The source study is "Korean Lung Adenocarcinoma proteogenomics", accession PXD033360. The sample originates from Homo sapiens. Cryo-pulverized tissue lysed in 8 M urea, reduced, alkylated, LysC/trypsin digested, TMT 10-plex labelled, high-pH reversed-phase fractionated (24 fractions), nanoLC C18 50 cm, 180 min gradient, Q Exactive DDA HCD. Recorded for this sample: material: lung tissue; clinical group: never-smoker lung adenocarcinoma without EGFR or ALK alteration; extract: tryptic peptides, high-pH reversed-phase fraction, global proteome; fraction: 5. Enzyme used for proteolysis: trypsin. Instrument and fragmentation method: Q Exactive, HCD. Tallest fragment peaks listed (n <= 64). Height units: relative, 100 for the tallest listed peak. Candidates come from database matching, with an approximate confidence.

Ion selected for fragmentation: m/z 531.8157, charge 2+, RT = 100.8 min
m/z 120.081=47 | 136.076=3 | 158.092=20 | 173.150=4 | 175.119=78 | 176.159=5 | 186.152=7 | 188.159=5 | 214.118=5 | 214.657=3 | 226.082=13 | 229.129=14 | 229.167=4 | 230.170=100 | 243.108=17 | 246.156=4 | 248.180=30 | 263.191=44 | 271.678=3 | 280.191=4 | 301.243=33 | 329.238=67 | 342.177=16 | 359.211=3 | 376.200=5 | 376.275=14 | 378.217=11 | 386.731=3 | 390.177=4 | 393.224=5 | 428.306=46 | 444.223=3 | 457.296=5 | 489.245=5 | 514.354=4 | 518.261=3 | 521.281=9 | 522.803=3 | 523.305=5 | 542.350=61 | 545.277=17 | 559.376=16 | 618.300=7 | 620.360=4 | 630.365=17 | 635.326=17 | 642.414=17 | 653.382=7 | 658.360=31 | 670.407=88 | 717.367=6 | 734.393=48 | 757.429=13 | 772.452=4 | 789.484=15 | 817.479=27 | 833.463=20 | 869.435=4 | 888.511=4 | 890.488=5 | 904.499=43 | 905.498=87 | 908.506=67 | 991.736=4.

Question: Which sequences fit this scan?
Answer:
- [TMT6plex]-VVNQFAR	99%

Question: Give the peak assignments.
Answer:
- y1+, 175.12
- y2+, 246.16
- y3+, 393.22
- y4+, 521.28
- y5+, 635.33
- y6+, 734.39
- b1+, 329.24
- b2+, 428.31
- b3+, 542.35
- b4+, 670.41
- b5+, 817.48
- b6+, 888.51
- y1-NH3+, 158.09
- y2-NH3+, 229.13
- y3-NH3+, 376.20
- y5-NH3+, 618.30
- y6-NH3+, 717.37
- b4-NH3+, 653.38
- a1+, 301.24
- a3+, 514.35
- a4+, 642.41
- a5+, 789.48
- prec-NH3++, 523.31
- internal VN, 214.12
- internal NQ, 243.11
- internal VNQ, 342.18
- internal NQF, 390.18
- internal VNQF, 489.25
- imm. F, 120.08
- tag ion, 230.17